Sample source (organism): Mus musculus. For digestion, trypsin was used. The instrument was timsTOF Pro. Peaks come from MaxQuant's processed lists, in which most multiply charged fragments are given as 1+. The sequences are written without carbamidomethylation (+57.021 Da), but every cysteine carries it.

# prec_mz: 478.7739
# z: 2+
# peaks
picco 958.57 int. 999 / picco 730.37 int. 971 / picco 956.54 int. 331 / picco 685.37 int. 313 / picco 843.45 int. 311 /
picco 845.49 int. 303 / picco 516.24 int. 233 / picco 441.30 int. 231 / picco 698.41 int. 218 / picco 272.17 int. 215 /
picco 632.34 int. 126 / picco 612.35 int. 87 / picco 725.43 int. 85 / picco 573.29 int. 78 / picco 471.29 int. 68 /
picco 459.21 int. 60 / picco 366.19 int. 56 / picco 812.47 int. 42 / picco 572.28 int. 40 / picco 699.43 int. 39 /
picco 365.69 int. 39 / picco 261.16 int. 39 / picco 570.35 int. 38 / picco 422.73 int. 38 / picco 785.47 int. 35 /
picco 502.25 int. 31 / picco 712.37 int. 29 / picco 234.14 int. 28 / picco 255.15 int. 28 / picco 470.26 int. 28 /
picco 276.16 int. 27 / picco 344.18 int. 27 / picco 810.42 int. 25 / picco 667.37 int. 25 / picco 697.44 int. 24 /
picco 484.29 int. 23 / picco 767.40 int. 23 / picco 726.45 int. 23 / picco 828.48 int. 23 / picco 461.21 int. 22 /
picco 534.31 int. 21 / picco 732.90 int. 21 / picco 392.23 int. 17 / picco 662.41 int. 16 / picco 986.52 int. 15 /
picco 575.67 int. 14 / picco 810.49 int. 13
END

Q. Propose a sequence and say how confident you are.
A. IIK[hydroxyisobutyryl]EDPR
Probability correct: 0.90

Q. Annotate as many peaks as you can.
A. 255.15 y2-NH3 | 272.17 y2 | 344.18 internal K[hydroxyisobutyryl]E | 365.69 y5²⁺ | 441.30 b3 | 459.21 internal K[hydroxyisobutyryl]ED | 470.26 parent-NH3²⁺ | 516.24 y4 | 570.35 b4 | 667.37 b5-H2O | 685.37 b5 | 712.37 y5-H2O | 730.37 y5 | 843.45 y6 | 956.54 parent

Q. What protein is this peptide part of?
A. Transcription elongation regulator 1 (Tcerg1, Q8CGF7), residues 985 to 991.

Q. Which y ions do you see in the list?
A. y2, y4, y5 and y6.

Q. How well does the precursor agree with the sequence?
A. Against the calculated m/z of 478.7742, the error is -0.6 ppm.